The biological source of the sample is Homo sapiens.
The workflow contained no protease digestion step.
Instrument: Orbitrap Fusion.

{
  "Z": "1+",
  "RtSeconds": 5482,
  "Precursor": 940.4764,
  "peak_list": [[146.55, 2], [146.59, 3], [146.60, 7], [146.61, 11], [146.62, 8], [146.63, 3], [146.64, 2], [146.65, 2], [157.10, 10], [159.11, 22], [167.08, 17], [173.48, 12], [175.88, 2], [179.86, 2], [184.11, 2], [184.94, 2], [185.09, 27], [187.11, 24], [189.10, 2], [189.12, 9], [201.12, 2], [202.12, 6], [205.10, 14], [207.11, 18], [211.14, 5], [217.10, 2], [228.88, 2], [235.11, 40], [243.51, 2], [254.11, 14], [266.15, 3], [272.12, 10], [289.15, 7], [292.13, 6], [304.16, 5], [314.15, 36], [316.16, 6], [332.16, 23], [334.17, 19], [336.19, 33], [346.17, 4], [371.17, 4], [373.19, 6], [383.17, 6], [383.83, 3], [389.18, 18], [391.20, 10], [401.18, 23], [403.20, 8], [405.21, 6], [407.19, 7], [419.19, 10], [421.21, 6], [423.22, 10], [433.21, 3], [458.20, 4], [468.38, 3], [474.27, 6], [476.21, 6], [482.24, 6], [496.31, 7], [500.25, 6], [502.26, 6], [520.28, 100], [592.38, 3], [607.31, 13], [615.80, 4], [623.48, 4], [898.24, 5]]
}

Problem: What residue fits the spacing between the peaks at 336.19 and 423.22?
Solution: The residue matching the gap of 87.03 is serine (S), residue mass 87.03.

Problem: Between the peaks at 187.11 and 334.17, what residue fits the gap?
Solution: Taking the difference yields 147.06, in agreement with phenylalanine (F), residue mass 147.07.

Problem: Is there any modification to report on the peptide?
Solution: No.

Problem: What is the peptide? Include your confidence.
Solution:
- SVFSPSFGL | firm

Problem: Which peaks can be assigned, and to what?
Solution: 159.11: a2, 187.11: b2, 189.12: y2, 254.11: internal SPS-H2O, 272.12: internal SPS, 292.13: internal SFG, 314.15: internal FSP-H2O, 332.16: internal FSP, 334.17: b3, 336.19: y3, 389.18: internal PSFG, 403.20: b4-H2O, 405.21: y4-H2O, 419.19: internal FSPS, 421.21: b4, 423.22: y4, 500.25: b5-H2O, 502.26: y5-H2O, 520.28: y5, 607.31: y6

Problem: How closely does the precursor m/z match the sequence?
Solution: The mass error is -1.1 ppm, as the calculated m/z is 940.4775.

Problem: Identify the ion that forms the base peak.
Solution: For m/z 520.28, the assignment is y5: the last 5 residues (PSFGL), charge 1+.